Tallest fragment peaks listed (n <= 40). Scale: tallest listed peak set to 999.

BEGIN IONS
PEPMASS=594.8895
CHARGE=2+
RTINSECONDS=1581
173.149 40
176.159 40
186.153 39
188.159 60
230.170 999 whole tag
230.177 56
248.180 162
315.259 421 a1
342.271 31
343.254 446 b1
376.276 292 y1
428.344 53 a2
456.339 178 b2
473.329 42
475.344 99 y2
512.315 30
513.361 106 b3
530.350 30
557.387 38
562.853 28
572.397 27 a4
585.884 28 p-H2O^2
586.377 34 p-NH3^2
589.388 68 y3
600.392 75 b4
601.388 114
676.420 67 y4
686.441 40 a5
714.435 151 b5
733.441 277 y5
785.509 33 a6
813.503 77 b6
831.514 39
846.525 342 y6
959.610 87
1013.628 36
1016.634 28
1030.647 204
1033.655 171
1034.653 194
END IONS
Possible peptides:
1. (tmt)-IIGSNVK(tmt) (0.99)
Modifications: a TMT 6/10/11-plex tag on the N-terminus and a TMT 6/10/11-plex tag on K7
Calculated mass: 1187.7644 Da
Mass error: +0.1 ppm
Share of listed intensity explained: 72%
Backbone bonds with an ion: 6 of 6
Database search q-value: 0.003
Precursor neutral mass: 1187.764 Da

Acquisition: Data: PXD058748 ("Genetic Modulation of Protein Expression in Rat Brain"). The sample material stems from Rattus norvegicus. Sample details: material: whole brain. Digestion was done with trypsin. Instrument = Orbitrap Fusion; fragmentation = HCD.